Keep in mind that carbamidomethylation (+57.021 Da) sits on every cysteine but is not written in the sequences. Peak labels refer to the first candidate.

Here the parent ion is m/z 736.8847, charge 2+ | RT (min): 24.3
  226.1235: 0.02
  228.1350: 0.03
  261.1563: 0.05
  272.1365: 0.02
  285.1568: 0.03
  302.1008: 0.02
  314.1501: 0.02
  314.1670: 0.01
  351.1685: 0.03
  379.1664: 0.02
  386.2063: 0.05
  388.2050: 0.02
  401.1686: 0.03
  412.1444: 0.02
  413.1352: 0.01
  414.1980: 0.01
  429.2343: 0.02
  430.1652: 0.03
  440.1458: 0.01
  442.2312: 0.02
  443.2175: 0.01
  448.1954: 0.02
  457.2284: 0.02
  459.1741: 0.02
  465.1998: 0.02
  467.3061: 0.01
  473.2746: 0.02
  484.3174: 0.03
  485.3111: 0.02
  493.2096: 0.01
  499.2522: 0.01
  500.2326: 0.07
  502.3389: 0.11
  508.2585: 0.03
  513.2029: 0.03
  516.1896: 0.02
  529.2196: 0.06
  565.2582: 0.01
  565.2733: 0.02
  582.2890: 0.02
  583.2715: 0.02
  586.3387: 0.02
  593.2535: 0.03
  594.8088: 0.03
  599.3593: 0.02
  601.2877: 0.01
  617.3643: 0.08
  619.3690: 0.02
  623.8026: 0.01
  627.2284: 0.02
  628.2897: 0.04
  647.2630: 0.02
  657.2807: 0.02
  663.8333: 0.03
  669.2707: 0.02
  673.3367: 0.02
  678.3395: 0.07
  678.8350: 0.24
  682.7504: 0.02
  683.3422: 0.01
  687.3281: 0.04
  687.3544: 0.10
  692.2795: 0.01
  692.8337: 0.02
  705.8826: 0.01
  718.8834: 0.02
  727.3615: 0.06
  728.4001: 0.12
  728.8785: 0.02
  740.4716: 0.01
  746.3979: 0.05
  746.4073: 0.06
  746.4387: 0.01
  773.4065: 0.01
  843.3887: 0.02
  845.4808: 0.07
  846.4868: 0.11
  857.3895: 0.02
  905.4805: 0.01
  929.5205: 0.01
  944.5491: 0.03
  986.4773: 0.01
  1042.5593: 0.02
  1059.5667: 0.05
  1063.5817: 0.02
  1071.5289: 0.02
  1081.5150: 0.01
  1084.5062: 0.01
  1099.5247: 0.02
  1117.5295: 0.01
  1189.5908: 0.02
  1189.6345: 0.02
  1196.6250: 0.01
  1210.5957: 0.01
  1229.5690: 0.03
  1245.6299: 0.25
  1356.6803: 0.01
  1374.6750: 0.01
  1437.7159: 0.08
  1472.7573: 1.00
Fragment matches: b2 (228.14), y2 (261.16), b3 (285.16), int(GED) (302.10), a4 (386.21), int(GEDV) (401.17), b4 (414.20), int(EDVV) (443.22), int(VEDL) (457.23), y4-NH3 (485.31), y4 (502.34), b5 (529.22), y10^2+ (594.81), y5-H2O (599.36), y5 (617.36), b6 (628.29), b12^2+ (663.83), y12-H2O^2+ (678.34), y12-NH3^2+ (678.84), y12^2+ (687.35), b7 (727.36), y6-H2O (728.40), y6 (746.41), y7 (845.48), y8 (944.55), y9-NH3 (1042.56), y9 (1059.57), b10 (1084.51), y11 (1245.63), y12-NH3 (1356.68), precursor (1472.76)
Top candidate: VQGEDVVEDLKNK (99%)
Formula: C62H105N17O24
Precursor mass error: +2.0 ppm
Source protein: DUF883 domain-containing protein (BruAb1_1648, Q57BL6)
Residues: 69-81
Organism: Brucella abortus
Measured neutral mass: 1471.755 Da
Termini: one end was not made by the enzyme

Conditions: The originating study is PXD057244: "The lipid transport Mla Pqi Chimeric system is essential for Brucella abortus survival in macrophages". The sample was prepared from Brucella abortus. Conditions of this sample: material: cell lysate; extract: Strep-tag affinity pull-down of MpcA (MagStrep XT beads). The digestion used trypsin. The instrument was timsTOF Pro.